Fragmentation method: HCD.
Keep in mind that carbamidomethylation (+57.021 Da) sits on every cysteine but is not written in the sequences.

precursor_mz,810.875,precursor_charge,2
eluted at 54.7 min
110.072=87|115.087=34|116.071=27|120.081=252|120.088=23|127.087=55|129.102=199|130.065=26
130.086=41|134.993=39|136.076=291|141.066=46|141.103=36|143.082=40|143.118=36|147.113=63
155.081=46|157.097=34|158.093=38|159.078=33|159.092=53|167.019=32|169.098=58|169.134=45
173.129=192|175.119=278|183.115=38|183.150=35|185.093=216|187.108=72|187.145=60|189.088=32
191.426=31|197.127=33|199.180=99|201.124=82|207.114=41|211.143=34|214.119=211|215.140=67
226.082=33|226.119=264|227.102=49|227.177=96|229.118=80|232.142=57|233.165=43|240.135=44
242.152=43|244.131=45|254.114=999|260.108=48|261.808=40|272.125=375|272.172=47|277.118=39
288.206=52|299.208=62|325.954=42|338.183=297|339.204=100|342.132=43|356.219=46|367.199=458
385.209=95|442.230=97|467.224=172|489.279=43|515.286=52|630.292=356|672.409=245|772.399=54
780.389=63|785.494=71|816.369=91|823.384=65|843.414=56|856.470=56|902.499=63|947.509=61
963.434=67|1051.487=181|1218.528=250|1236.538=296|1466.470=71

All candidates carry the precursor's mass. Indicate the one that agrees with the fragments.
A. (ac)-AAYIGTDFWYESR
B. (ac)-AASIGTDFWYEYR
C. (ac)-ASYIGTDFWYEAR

Pick B, (ac)-AASIGTDFWYEYR. Tally of matched b and y ions: 2 for A, 11 for B and 1 for C.

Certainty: 0.99
Matched peaks:
120.081: imm. F
136.076: imm. Y
141.066: int(AS-H2O)
157.097: a2
158.093: y1-NH3
159.078: int(AS)
159.092: imm. W
173.129: int(SI-CO)
175.119: y1
183.115: int(SI-H2O)
185.093: b2
201.124: int(SI)
244.131: a3
254.114: b3-H2O
272.125: b3
338.183: y2
367.199: b4-H2O
385.209: b4
442.230: b5
467.224: y3
630.292: y4
816.369: y5
963.434: y6
1218.528: y9-H2O
1236.538: y9